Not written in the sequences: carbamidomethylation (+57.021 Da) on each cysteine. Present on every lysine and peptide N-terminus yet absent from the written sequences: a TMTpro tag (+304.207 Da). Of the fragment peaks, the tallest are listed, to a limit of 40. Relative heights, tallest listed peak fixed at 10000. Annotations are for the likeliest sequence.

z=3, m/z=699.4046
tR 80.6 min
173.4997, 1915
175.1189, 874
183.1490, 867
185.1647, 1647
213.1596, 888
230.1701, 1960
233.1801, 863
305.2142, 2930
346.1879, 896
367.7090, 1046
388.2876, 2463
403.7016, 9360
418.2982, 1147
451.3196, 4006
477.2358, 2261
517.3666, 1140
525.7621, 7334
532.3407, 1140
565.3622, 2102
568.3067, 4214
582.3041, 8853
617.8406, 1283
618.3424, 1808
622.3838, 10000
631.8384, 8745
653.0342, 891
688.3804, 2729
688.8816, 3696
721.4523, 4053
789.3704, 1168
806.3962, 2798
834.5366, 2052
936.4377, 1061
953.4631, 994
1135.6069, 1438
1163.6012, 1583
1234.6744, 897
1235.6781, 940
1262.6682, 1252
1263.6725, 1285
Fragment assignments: 185.16 (internal-IV-CO), 213.16 (internal-IV), 305.21 (cleaved tag), 346.19 (b3^2+), 403.70 (b4^2+), 451.32 (y1), 477.24 (b5^2+), 525.76 (b6^2+), 565.36 (y2), 582.30 (b7^2+), 622.38 (y3), 631.84 (b8^2+), 688.38 (b9^2+), 688.88 (b9^2+ 13C), 721.45 (y4), 789.37 (b4-NH3), 806.40 (b4), 834.54 (y5), 936.44 (b5-NH3), 953.46 (b5), 1135.61 (a7), 1163.60 (b7), 1234.67 (a8), 1235.68 (a8 13C), 1262.67 (b8), 1263.67 (b8 13C)
Shortlist:
1. DRDDFPIVLVGNK, probability 0.99
Mods: only the fixed ones
Formula: C82[13C]14H156N20[15N]4O27
Precursor error: -0.1 ppm
Neutral mass: 2095.192 Da

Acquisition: This sample is of Rattus norvegicus origin. Recorded for this sample: material: whole brain. The peptides result from digestion with trypsin. Tandem mass spectra were obtained on Orbitrap Fusion by means of HCD fragmentation.